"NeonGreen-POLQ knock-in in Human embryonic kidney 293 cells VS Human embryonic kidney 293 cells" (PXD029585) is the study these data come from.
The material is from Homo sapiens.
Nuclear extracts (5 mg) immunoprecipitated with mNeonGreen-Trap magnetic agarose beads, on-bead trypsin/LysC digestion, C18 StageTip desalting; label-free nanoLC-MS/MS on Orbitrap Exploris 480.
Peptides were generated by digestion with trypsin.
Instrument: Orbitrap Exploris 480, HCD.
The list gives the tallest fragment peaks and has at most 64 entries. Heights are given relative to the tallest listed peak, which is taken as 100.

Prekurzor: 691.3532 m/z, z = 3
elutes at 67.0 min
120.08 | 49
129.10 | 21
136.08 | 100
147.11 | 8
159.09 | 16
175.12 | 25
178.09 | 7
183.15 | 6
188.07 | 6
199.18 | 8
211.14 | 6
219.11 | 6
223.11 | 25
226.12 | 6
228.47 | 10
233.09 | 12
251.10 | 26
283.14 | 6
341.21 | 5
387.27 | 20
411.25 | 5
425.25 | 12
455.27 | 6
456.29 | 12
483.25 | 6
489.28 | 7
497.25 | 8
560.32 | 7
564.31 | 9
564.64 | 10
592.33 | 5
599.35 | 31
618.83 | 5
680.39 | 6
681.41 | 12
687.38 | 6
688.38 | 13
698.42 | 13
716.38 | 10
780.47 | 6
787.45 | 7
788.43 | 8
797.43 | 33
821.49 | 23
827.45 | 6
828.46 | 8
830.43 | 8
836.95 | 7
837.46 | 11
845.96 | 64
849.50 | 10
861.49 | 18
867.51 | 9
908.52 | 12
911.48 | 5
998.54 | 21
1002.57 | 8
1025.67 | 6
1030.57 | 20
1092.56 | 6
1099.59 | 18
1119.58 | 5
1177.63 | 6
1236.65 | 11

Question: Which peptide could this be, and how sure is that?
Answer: YSMPPLFHTHYVPDIVR (almost certain)

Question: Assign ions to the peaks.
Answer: 136.08 [immonium Y] | 845.96 [y(14)^2+] | 120.08 [immonium F] | 797.43 [y(13)^2+] | 599.35 [y(5)] | 251.10 [b(2)] | 175.12 [y(1)] | 223.11 [a(2)] | 998.54 [y(8)] | 387.27 [y(3)] | 1099.59 [y(9)] | 861.49 [y(7)] | 698.42 [y(6)] | 233.09 [b(2)-H2O] | 1236.65 [y(10)] | 837.46 [y(14)-H2O^2+ isotope] | 497.25 [internal HYVP] | 788.43 [y(13)-H2O^2+] | 836.95 [y(14)-H2O^2+] | 211.14 [internal PL] | 183.15 [internal PL-CO] | 455.27 [internal PPLF] | 618.83 [y(10)^2+] | 592.33 [internal PPLFH] | 911.48 [y(15)^2+]